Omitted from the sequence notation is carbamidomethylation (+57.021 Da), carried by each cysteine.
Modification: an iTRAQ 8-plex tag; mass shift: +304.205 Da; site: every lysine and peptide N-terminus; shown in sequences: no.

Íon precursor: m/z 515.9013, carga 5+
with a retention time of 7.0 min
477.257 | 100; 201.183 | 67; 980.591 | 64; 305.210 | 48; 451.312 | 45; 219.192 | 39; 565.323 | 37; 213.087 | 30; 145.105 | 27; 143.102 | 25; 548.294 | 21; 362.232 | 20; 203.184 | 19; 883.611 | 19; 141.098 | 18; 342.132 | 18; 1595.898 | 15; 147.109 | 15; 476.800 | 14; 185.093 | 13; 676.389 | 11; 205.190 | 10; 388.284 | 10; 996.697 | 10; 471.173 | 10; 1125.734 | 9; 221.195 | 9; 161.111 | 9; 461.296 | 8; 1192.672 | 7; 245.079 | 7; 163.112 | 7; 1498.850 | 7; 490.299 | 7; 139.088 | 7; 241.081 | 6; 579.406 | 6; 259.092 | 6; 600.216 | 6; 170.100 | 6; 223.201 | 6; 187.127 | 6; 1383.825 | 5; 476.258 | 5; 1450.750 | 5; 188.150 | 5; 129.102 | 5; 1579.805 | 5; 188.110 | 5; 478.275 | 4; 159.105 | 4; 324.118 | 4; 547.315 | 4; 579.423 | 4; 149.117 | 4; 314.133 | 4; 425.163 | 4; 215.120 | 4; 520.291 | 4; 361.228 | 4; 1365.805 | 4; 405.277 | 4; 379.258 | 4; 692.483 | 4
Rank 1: GDAKPDEEELKK
How sure: high, 99%
PTMs: only the fixed ones | Formula: C85[13C]28H191N27[15N]4O35 | Error: -9.2 ppm | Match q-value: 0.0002 | Measured neutral mass: 2574.470 Da | Order taken from the database: none
Ion assignments:
305.210 tag ion
362.232 b1
451.312 y1
477.257 b2
548.294 b3
883.611 y2
980.591 b4
996.697 y3
1125.734 y4
1192.672 b6
1365.805 y6-H2O
1383.825 y6
1450.750 b8
1498.850 y7
1579.805 b9
1595.898 y8

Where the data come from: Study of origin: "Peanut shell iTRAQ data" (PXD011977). Material from Arachis hypogaea was analysed. Recorded for this sample: run type: fraction series; material: shell; extract: high-pH reversed-phase peptide fraction; itraq channels: mixed treatment conditions. The proteins had been digested by trypsin. For these measurements the instrument was TripleTOF 5600.